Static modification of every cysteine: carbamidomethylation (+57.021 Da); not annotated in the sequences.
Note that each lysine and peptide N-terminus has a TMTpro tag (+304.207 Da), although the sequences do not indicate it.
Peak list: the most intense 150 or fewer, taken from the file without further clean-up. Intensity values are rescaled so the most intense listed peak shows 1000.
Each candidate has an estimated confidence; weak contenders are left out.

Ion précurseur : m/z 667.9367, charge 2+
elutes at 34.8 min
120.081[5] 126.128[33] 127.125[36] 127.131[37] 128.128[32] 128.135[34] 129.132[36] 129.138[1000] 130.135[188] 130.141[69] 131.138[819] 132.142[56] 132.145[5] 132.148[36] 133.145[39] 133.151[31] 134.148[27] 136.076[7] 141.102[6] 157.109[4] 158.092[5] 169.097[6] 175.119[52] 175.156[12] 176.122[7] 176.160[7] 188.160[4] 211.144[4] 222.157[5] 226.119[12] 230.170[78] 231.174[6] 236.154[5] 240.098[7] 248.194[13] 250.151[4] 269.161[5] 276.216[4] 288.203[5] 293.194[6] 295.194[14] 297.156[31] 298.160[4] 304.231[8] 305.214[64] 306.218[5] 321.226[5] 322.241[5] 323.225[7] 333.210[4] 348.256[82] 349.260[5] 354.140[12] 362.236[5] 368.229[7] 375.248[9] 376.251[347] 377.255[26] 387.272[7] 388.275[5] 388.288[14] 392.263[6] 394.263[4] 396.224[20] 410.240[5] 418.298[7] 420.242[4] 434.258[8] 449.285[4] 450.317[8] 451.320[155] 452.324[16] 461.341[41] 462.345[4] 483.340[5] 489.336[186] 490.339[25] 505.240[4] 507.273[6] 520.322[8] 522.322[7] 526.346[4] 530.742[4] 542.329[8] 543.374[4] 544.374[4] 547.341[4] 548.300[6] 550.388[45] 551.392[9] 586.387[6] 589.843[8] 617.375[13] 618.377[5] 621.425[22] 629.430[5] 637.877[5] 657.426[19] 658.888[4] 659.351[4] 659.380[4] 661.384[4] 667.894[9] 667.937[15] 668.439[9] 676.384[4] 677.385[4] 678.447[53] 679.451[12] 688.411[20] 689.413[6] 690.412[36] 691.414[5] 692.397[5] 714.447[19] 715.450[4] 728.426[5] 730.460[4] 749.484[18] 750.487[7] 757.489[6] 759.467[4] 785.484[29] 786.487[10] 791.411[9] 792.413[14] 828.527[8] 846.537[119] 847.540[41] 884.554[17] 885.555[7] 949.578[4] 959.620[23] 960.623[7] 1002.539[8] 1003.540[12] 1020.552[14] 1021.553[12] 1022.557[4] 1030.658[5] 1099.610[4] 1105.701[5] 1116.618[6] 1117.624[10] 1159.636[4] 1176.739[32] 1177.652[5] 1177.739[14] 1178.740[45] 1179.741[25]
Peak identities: [(451.32, "y1"), (550.39, "y2"), (621.43, "y3"), (678.45, "y4"), (749.48, "y5"), (375.25, "y5²⁺"), (846.54, "y6"), (959.62, "y7"), (376.25, "b1"), (489.34, "b2"), (586.39, "b3"), (657.43, "b4"), (714.45, "b5"), (785.48, "b6"), (884.55, "b7"), (348.26, "a1"), (461.34, "a2"), (629.43, "a4"), (757.49, "a6"), (667.94, "precursor²⁺"), (141.10, "int(PA-CO)"), (169.10, "int(PA)"), (211.14, "int(LP)"), (226.12, "int(PAG)"), (297.16, "int(PAGA)"), (396.22, "int(PAGAV)"), (305.21, "tag ion"), (126.13, "tag reporter"), (127.13, "tag reporter"), (127.13, "tag reporter"), (128.13, "tag reporter"), (128.14, "tag reporter"), (129.13, "tag reporter"), (129.14, "tag reporter"), (130.14, "tag reporter"), (130.14, "tag reporter"), (131.14, "tag reporter"), (132.14, "tag reporter"), (132.15, "tag reporter"), (132.15, "tag reporter"), (133.15, "tag reporter"), (133.15, "tag reporter"), (134.15, "tag reporter"), (298.16, "int(PAGA) 13C"), (306.22, "tag ion 13C"), (349.26, "a1 13C"), (377.26, "b1 13C"), (452.32, "y1 13C"), (462.35, "a2 13C"), (490.34, "b2 13C"), (551.39, "y2 13C"), (668.44, "precursor²⁺ 13C"), (679.45, "y4 13C"), (715.45, "b5 13C"), (750.49, "y5 13C"), (786.49, "b6 13C"), (847.54, "y6 13C"), (885.56, "b7 13C"), (960.62, "y7 13C")]
Best candidate: ALPAGAVK
Reliability: confident, 99%
PTMs: only the fixed ones
Molecular formula: C49[13C]14H109N11[15N]4O15
Monoisotopic mass: 1333.8579 Da
Precursor mass error: +0.7 ppm
Matched intensity: 83%

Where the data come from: The material is from Rattus norvegicus. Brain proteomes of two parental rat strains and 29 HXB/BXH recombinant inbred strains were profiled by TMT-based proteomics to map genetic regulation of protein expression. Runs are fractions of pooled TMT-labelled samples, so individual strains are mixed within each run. Sample details: material: whole brain. Enzymatic digestion was performed using trypsin. Fragmentation was carried out by HCD, with Orbitrap Fusion as the instrument.